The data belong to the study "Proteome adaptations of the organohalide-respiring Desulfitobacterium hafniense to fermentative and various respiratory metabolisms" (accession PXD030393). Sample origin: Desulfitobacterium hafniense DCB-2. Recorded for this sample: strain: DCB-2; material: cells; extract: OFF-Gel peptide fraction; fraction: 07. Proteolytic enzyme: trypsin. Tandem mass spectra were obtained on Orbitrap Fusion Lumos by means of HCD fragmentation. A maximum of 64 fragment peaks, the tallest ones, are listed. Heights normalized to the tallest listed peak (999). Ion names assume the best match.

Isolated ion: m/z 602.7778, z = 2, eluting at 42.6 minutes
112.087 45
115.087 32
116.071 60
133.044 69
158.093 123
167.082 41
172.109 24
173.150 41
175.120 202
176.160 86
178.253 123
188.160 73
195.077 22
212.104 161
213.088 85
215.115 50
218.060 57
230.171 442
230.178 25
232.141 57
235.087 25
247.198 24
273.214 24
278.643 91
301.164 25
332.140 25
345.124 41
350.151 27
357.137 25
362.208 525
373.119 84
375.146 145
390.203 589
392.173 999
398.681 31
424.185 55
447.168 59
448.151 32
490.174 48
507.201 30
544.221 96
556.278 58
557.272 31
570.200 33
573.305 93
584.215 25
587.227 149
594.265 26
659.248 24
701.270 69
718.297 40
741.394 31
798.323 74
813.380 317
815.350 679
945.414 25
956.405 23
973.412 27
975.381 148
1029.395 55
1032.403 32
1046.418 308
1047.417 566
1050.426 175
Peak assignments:
175.120	y1 +R
232.141	y2 +G
392.173	y3 +C[Carbamidomethyl]
507.201	y4 +D
718.297	y6 +NP
815.350	y7 +P
390.203	b1 +[TMT6plex]-C[Carbamidomethyl]
813.380	b5
973.412	b6 +C[Carbamidomethyl]
158.093	y1-NH3
215.115	y2-NH3
375.146	y3-NH3
490.174	y4-NH3
587.227	y5-NH3
701.270	y6-NH3
798.323	y7-NH3
362.208	a1
573.305	a3
945.414	a6
594.265	p-NH3^2
212.104	internal-PN
213.088	internal-PD
218.060	internal-C[Carbamidomethyl]G
373.119	internal-PDC[Carbamidomethyl]
424.185	internal-PNPD
584.215	internal-PNPDC[Carbamidomethyl]
112.087	imm R-NH3
133.044	imm C(cam)
230.171	intact tag
Peptide: [TMT6plex]-C[Carbamidomethyl]PNPDC[Carbamidomethyl]GR - 99%
Modified residues: a TMT 6/10/11-plex tag on the N-terminus, carbamidomethylation on C1 and carbamidomethylation on C6
Chemical formula: C44[13C]4H78N15[15N]O16S2
Intensity explained: 68%
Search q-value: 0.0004
Protein match: Methionine--tRNA ligase (metG, B8FY31)
Species: Desulfitobacterium hafniense
Neutral mass: 1203.541 Da
Order not shown by the fragments: N3-P4